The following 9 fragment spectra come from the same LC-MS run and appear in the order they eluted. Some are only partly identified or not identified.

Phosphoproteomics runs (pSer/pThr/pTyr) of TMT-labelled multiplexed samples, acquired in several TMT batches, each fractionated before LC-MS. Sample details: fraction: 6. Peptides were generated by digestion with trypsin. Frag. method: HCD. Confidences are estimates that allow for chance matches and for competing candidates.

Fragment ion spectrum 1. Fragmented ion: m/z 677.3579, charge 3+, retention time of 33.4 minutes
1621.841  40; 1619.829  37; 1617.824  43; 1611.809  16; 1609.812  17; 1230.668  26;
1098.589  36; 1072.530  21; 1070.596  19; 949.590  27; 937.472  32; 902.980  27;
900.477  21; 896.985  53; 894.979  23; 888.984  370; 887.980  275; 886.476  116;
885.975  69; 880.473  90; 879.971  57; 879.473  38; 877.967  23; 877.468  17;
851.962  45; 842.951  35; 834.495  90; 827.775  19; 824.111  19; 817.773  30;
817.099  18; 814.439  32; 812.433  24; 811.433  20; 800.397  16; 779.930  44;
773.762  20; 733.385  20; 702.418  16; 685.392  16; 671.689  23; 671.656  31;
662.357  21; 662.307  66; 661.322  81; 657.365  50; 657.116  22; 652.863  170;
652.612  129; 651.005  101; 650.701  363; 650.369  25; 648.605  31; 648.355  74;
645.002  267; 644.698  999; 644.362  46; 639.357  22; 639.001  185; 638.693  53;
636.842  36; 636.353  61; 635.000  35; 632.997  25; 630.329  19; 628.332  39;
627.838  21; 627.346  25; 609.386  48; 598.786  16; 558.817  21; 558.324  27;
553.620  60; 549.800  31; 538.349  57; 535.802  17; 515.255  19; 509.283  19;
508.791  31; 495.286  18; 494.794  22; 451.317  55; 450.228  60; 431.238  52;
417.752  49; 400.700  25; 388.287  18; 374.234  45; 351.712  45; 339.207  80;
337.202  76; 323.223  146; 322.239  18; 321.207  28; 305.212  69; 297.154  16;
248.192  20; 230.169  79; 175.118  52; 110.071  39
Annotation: 451.317 -> y1 +K[TMTpro], 538.349 -> y2 +S, 609.386 -> y3 +A, 834.495 -> y5 +PQ, 417.752 -> y5(2+), 1230.668 -> y9, 779.930 -> y12(2+) +TAR, 800.397 -> b4, 400.700 -> b4(2+), 598.786 -> b8(2+), 702.418 -> b4-98, 351.712 -> b4-98(2+), 1098.589 -> b8-98, 549.800 -> b8-98(2+), 662.357 -> b10-98(2+), 644.698 -> parent-98(3+), 297.154 -> PQA internal, 305.212 -> tag ion
First choice: [TMTpro]-S[Phospho]TARPNGQPQASK[TMTpro] [leaning, 75%]

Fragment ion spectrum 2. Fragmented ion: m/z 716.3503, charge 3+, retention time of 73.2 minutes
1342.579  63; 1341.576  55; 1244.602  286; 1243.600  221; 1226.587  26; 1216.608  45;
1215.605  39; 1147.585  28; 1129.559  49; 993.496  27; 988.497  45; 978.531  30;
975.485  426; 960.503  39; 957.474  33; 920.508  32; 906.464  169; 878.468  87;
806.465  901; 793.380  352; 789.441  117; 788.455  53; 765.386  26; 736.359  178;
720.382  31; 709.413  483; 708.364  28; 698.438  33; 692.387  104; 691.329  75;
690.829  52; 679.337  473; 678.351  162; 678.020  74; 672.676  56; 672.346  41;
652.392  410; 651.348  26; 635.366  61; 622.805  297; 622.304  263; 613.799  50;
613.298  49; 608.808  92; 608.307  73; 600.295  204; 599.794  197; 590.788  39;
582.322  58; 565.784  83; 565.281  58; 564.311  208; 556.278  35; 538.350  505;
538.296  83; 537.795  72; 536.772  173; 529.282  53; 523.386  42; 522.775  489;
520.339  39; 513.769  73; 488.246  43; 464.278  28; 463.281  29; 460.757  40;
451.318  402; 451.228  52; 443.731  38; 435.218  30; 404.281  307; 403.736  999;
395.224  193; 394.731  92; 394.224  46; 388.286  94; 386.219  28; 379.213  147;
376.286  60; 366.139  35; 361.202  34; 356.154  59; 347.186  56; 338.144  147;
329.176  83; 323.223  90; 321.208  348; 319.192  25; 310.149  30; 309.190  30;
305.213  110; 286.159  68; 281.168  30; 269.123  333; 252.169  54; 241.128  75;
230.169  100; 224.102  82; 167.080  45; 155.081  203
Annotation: 451.318 -> y1 +K[TMTpro], 538.350 -> y2 +S, 652.392 -> y3 +N, 709.413 -> y4 +G, 806.465 -> y5 +P, 403.736 -> y5(2+), 920.508 -> y6 +N, 460.757 -> y6(2+), 537.795 -> y8(2+) +PG, 404.281 -> b1 +[TMTpro]-V, 564.311 -> b2 +C[Carbamidomethyl], 679.337 -> b3 +N[Deamidated], 736.359 -> b4 +G, 793.380 -> b5 +G, 906.464 -> b6 +I, 1341.576 -> b10, 520.339 -> y2-18, 635.366 -> y3-17, 692.387 -> y4-17, 788.455 -> y5-18, 789.441 -> y5-17, 394.731 -> y5-18(2+), 395.224 -> y5-17(2+), 960.503 -> y7-17, 529.282 -> y8-17(2+), 975.485 -> b7-98, 1129.559 -> b9-98, 1243.600 -> b10-98, 376.286 -> a1, 651.348 -> a3, 708.364 -> a4, 765.386 -> a5, 878.468 -> a6, 155.081 -> PG internal, 269.123 -> PGN internal, 356.154 -> PGNS internal, 305.213 -> tag ion, 538.296 -> y8(2+)+i, 1244.602 -> b10-98+i, 1342.579 -> b10+i
First choice: [TMTpro]-VC[Carbamidomethyl]N[Deamidated]GGIS[Phospho]PGNPGNSK[TMTpro] [fairly confident, 90%]
Modified residues: a TMTpro tag on the N-terminus, carbamidomethylation on C2, deamidation on N3, phosphorylation on S7 and a TMTpro tag on K15
Error: -3.9 ppm
Share of listed intensity explained: 63%
Backbone bonds with an ion: 13 of 14

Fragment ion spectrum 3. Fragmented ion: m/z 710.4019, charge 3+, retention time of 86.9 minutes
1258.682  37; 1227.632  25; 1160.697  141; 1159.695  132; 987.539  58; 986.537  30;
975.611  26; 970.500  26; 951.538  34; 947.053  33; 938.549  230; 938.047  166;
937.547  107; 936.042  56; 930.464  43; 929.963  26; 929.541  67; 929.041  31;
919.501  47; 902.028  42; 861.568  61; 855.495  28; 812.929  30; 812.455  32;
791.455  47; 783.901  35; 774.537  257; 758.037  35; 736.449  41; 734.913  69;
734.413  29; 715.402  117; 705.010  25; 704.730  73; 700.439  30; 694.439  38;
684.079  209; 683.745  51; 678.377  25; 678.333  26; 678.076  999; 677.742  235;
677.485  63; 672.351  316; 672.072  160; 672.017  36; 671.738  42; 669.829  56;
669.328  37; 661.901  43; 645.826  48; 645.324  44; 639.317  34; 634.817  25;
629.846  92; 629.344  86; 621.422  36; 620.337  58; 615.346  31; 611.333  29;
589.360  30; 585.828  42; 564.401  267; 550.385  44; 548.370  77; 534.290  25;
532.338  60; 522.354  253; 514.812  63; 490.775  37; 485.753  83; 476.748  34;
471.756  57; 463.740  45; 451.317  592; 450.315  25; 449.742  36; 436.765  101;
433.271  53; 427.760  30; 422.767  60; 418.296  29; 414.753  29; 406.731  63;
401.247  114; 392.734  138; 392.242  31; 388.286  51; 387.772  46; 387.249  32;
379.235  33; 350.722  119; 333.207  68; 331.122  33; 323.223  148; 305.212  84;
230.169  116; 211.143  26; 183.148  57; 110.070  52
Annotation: 451.317 -> y1 +K[TMTpro], 564.401 -> y2 +L, 677.485 -> y3 +I, 774.537 -> y4 +P, 387.772 -> y4(2+), 861.568 -> y5 +S, 975.611 -> y6 +N, 1159.695 -> y8 +PS, 970.500 -> b6, 485.753 -> b6(2+), 634.817 -> b9(2+) +PSN, 678.333 -> b10(2+) +S, 700.439 -> b4-98, 350.722 -> b4-98(2+), 401.247 -> b5-98(2+), 436.765 -> b6-98(2+), 476.748 -> b6-18(2+), 585.828 -> b9-98(2+), 629.344 -> b10-98(2+), 669.328 -> b10-18(2+), 734.413 -> b12-98(2+), 677.742 -> parent-98(3+), 704.730 -> parent-17(3+), 305.212 -> tag ion, 629.846 -> b10-98(2+)+i, 669.829 -> b10-18(2+)+i, 1160.697 -> y8+i
First choice: [TMTpro]-GRLS[Phospho]TAPSNSPILK[TMTpro] [fairly confident, 95%]
Modified residues: a TMTpro tag on the N-terminus, phosphorylation on S4 and a TMTpro tag on K14
Error: -3.0 ppm
Share of listed intensity explained: 34%
Backbone bonds with an ion: 7 of 13
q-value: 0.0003

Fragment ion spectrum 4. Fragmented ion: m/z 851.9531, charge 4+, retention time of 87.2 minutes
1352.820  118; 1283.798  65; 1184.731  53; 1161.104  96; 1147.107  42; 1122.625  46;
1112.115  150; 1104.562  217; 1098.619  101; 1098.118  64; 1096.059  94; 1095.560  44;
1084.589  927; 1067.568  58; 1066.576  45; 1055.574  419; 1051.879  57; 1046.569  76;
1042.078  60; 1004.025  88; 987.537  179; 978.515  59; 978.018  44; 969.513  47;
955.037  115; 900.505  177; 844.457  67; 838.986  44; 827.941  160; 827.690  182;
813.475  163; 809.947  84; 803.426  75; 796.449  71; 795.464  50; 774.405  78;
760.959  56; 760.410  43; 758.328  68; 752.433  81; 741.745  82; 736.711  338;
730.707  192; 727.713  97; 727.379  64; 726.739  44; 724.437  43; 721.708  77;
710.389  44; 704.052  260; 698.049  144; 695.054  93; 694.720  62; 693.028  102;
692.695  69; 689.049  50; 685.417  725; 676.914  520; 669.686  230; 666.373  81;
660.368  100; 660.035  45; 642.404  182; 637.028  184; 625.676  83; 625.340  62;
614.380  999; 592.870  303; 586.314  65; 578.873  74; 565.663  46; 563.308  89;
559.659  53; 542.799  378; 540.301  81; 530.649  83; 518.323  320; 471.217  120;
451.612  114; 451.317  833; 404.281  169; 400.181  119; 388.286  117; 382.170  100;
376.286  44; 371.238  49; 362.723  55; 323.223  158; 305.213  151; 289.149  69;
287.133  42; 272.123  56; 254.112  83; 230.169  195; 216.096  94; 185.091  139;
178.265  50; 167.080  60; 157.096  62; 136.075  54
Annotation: 451.317 -> y1 +K[TMTpro], 614.380 -> y2 +Y, 685.417 -> y3 +A, 813.475 -> y4 +Q, 900.505 -> y5 +S, 987.537 -> y6 +S, 1084.589 -> y7 +P, 542.799 -> y7(2+), 404.281 -> b1 +[TMTpro]-V, 518.323 -> b2 +N, 752.433 -> b4 +PH, 1184.731 -> b5 +K[TMTpro], 592.870 -> b5(2+), 1283.798 -> b6 +V, 642.404 -> b6(2+), 809.947 -> b9(2+) +S[Phospho]PA, 540.301 -> b9(3+), 1004.025 -> b13(2+), 669.686 -> b13(3+), 1104.562 -> b15(2+) +SN, 736.711 -> b15(3+), 1161.104 -> b16(2+) +I, 774.405 -> b16(3+), 795.464 -> y4-18, 796.449 -> y4-17, 1066.576 -> y7-18, 1067.568 -> y7-17, 1352.820 -> b7-98, 676.914 -> b7-98(2+), 760.959 -> b9-98(2+), 844.457 -> b10-18(2+), 955.037 -> b13-98(2+), 1055.574 -> b15-98(2+), 1095.560 -> b15-18(2+), 1096.059 -> b15-17(2+), 1112.115 -> b16-98(2+), 376.286 -> a1, 724.437 -> a4, 157.096 -> PS-28 internal, 167.080 -> PS-18 internal, 185.091 -> PS internal, 216.096 -> SQ internal, 254.112 -> PSS-18 internal, 272.123 -> PSS internal, 287.133 -> SQA internal, 400.181 -> PSSQ internal, 471.217 -> PSSQA internal, 136.075 -> imm. Y, 305.213 -> tag ion
First choice: [TMTpro]-VNPHK[TMTpro]VS[Phospho]PASSVDSNIPSSQAYK[TMTpro] [confident, 99%]
Modified residues: a TMTpro tag on the N-terminus, a TMTpro tag on K5, phosphorylation on S7 and a TMTpro tag on K23
Error: -3.7 ppm
Share of listed intensity explained: 69%
Backbone bonds with an ion: 15 of 22
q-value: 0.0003

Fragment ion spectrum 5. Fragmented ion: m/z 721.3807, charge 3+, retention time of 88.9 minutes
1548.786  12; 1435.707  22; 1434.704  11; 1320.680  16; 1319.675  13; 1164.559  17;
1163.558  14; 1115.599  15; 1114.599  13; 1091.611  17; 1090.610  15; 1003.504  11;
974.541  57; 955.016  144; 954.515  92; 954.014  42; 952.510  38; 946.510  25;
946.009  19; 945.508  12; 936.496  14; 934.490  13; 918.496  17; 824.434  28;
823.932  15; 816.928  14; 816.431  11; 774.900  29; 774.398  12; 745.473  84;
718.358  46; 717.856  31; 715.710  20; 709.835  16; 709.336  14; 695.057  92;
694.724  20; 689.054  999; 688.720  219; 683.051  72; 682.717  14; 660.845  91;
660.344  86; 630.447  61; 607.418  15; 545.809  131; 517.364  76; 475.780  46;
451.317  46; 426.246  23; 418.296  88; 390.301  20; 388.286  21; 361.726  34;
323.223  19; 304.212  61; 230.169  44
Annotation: 451.317 -> y1 +K[TMTpro], 709.835 -> y8(2+), 418.296 -> b1 +[TMTpro]-I, 517.364 -> b2 +V, 630.447 -> b3 +L, 1320.680 -> b8, 1435.707 -> b9 +D, 1548.786 -> b10 +L, 660.845 -> y8-98(2+), 1434.704 -> y9-98, 717.856 -> y9-98(2+), 774.398 -> y10-98(2+), 823.932 -> y11-98(2+), 390.301 -> a1, 688.720 -> parent-98(3+), 715.710 -> parent-17(3+), 718.358 -> y9-98(2+)+i, 824.434 -> y11-98(2+)+i
First choice: [TMTpro]-IVLNFT[Phospho]TM[Oxidation]DLYK[TMTpro] [tentative, 50%]; or [TMTpro]-IVLNFTT[Phospho]M[Oxidation]DLYK[TMTpro] [doubtful, 30%]
The fragments leave the site open.

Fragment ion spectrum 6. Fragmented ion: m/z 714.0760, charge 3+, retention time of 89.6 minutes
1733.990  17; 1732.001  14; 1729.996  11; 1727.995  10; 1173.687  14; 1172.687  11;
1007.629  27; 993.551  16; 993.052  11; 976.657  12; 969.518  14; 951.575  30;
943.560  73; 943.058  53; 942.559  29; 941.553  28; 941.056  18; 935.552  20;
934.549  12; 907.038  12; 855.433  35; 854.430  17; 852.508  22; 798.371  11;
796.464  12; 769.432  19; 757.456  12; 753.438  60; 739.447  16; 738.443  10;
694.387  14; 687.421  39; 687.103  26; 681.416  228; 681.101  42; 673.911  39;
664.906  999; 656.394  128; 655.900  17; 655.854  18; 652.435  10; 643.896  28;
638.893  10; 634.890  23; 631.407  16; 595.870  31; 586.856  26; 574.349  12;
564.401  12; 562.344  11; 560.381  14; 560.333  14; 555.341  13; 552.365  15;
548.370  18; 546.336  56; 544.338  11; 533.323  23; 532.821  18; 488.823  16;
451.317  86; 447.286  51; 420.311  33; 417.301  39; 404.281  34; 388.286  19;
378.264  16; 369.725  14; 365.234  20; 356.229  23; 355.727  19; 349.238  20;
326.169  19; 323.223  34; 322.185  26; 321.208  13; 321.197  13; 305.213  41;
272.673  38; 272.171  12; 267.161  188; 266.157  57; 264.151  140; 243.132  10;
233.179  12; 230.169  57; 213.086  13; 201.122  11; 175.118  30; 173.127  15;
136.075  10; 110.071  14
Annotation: 451.317 -> y1 +K[TMTpro], 753.438 -> y4 +SSQ, 852.508 -> y5 +V, 951.575 -> y6 +V, 694.387 -> b7(2+), 562.344 -> y2-17, 934.549 -> y6-17, 488.823 -> b4-98(2+), 546.336 -> b5-98(2+), 595.870 -> b6-98(2+), 796.464 -> b10-98(2+), 681.416 -> parent-98(3+), 305.213 -> tag ion
First choice: [TMTpro]-GK[TMTpro]LS[Phospho]DVVSSQK[TMTpro] [fairly confident, 85%]
Modified residues: a TMTpro tag on the N-terminus, a TMTpro tag on K2, phosphorylation on S4 and a TMTpro tag on K11
Error: -2.8 ppm
Share of listed intensity explained: 17%
Backbone bonds with an ion: 4 of 10
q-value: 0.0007

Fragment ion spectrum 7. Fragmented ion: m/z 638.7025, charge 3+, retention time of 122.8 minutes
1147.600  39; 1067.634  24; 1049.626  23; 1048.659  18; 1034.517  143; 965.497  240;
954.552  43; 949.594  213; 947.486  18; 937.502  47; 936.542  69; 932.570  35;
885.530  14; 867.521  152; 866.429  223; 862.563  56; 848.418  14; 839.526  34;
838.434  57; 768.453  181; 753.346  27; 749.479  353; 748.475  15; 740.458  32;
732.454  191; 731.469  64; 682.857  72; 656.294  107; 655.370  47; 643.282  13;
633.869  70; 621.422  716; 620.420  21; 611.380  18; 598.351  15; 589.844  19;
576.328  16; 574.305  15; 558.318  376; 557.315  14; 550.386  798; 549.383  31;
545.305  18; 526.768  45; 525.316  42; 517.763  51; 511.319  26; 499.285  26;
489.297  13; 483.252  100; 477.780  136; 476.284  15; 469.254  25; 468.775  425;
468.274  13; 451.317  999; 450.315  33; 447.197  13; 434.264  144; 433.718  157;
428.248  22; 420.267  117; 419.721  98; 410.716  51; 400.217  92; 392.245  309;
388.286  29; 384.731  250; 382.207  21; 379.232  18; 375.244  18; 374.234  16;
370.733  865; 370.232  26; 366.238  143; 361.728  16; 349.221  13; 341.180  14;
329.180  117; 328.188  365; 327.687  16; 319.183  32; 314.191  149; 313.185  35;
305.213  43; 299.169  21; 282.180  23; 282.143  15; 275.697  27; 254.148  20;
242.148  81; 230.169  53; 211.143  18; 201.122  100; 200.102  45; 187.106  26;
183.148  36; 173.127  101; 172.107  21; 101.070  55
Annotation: 451.317 -> y1 +K[TMTpro], 550.386 -> y2 +V, 275.697 -> y2(2+), 621.422 -> y3 +A, 749.479 -> y4 +Q, 375.244 -> y4(2+), 862.563 -> y5 +L, 949.594 -> y6 +S, 1048.659 -> y7 +V, 392.245 -> b1 +[TMTpro]-S, 489.297 -> b2 +P, 656.294 -> b3 +S[Phospho], 753.346 -> b4 +P, 866.429 -> b5 +L, 965.497 -> b6 +V, 731.469 -> y4-18, 732.454 -> y4-17, 932.570 -> y6-17, 558.318 -> b3-98, 655.370 -> b4-98, 768.453 -> b5-98, 848.418 -> b5-18, 867.521 -> b6-98, 947.486 -> b6-18, 954.552 -> b7-98, 1034.517 -> b7-18, 1067.634 -> b8-98, 1147.600 -> b8-18, 838.434 -> a5, 937.502 -> a6, 172.107 -> QA-28 internal, 173.127 -> SL-28 internal, 183.148 -> PL-28 internal, 187.106 -> VS internal, 200.102 -> QA internal, 201.122 -> SL internal, 211.143 -> PL internal, 242.148 -> LQ internal, 299.169 -> QAV internal, 313.185 -> LQA internal, 329.180 -> SLQ internal, 400.217 -> SLQA internal, 428.248 -> VSLQ internal, 101.070 -> imm. Q, 305.213 -> tag ion
First choice: [TMTpro]-SPS[Phospho]PLVSLQAVK[TMTpro] [confident, 98%]
Modified residues: a TMTpro tag on the N-terminus, phosphorylation on S3 and a TMTpro tag on K12
Error: -1.4 ppm
Share of listed intensity explained: 61%
Backbone bonds with an ion: 11 of 11
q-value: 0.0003

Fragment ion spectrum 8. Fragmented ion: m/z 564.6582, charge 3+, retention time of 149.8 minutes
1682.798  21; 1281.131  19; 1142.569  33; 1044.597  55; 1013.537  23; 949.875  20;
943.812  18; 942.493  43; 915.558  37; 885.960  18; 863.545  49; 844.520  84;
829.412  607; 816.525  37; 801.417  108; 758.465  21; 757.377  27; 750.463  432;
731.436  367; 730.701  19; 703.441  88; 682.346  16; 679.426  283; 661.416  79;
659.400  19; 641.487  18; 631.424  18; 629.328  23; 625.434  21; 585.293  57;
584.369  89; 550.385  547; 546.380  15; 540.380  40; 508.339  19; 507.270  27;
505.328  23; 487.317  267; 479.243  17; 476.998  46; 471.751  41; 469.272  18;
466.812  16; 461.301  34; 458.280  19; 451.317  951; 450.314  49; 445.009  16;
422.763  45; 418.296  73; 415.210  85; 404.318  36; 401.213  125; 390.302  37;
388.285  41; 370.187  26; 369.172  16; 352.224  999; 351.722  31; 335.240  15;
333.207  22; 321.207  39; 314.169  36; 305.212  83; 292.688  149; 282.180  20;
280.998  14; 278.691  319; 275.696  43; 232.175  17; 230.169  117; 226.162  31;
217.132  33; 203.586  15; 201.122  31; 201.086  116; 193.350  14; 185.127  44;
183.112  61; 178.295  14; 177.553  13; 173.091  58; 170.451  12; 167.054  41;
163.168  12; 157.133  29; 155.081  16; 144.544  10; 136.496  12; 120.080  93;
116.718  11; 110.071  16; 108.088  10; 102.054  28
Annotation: 451.317 -> y1 +K[TMTpro], 226.162 -> y1(2+), 550.385 -> y2 +V, 275.696 -> y2(2+), 679.426 -> y3 +E, 750.463 -> y4 +A, 863.545 -> y5 +L, 418.296 -> b1 +[TMTpro]-L, 585.293 -> b2 +S[Phospho], 682.346 -> b3 +P, 829.412 -> b4 +F, 942.493 -> b5 +L, 1013.537 -> b6 +A, 1142.569 -> b7 +E, 661.416 -> y3-18, 629.328 -> y8-17(2+), 487.317 -> b2-98, 584.369 -> b3-98, 731.436 -> b4-98, 844.520 -> b5-98, 915.558 -> b6-98, 1044.597 -> b7-98, 390.302 -> a1, 801.417 -> a4, 157.133 -> LA-28 internal, 173.091 -> AE-28 internal, 185.127 -> LA internal, 201.086 -> AE internal, 314.169 -> LAE internal, 102.054 -> imm. E, 120.080 -> imm. F, 305.212 -> tag ion
First choice: [TMTpro]-LS[Phospho]PFLAEVK[TMTpro] [confident, 98%]
Modified residues: a TMTpro tag on the N-terminus, phosphorylation on S2 and a TMTpro tag on K9
Error: -1.7 ppm
Share of listed intensity explained: 60%
Backbone bonds with an ion: 8 of 8
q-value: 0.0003

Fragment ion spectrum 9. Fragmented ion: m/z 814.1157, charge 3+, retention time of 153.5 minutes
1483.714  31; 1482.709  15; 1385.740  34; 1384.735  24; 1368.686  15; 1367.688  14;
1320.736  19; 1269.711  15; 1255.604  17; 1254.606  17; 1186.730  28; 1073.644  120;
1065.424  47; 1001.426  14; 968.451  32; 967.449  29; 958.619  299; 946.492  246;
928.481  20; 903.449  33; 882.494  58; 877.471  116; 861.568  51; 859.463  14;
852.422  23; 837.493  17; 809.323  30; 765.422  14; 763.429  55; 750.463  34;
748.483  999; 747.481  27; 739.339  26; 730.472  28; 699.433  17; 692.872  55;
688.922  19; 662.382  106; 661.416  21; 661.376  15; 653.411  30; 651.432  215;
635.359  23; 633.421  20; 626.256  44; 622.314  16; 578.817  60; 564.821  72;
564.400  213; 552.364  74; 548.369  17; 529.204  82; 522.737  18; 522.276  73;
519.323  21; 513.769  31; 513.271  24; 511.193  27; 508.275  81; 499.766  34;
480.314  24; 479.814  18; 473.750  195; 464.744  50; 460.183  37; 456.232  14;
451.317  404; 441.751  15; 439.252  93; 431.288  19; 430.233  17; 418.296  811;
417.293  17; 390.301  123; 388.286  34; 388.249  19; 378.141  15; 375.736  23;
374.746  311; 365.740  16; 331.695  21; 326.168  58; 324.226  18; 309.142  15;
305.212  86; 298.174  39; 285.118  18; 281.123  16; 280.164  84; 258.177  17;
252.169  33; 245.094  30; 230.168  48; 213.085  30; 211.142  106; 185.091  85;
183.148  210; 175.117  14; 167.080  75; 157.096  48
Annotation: 451.317 -> y1 +K[TMTpro], 564.400 -> y2 +L, 651.432 -> y3 +S, 748.483 -> y4 +P, 374.746 -> y4(2+), 861.568 -> y5 +L, 431.288 -> y5(2+), 958.619 -> y6 +P, 479.814 -> y6(2+), 1073.644 -> y7 +D, 1186.730 -> y8 +L, 418.296 -> b1 +[TMTpro]-I, 662.382 -> b3 +PM[Oxidation], 763.429 -> b4 +T, 877.471 -> b5 +N, 1254.606 -> b8 +S[Phospho]PL, 1367.688 -> b9 +L, 1482.709 -> b10 +D, 633.421 -> y3-18, 730.472 -> y4-18, 365.740 -> y4-18(2+), 699.433 -> b4-64, 859.463 -> b5-18, 946.492 -> b6-98, 1269.711 -> b9-98, 1384.735 -> b10-98, 390.301 -> a1, 157.096 -> PS-28 internal, 167.080 -> PS-18 internal, 183.148 -> PL-28 internal, 185.091 -> PS internal, 211.142 -> PL internal, 213.085 -> DP internal, 245.094 -> PM[Oxidation] internal, 280.164 -> LPS-18 internal, 298.174 -> LPS internal, 324.226 -> PLL internal, 326.168 -> LDP internal, 378.141 -> S[Phospho]PL internal, 439.252 -> PLLD internal, 460.183 -> PM[Oxidation]TN internal, 305.212 -> tag ion, 1255.604 -> b8+i, 1368.686 -> b9+i, 1385.740 -> b10-98+i
First choice: [TMTpro]-IPM[Oxidation]TNS[Phospho]PLLDPLPSLK[TMTpro] [confident, 99%]
Modified residues: a TMTpro tag on the N-terminus, oxidation on M3, phosphorylation on S6 and a TMTpro tag on K16
Error: -3.8 ppm
Share of listed intensity explained: 74%
Backbone bonds with an ion: 12 of 15
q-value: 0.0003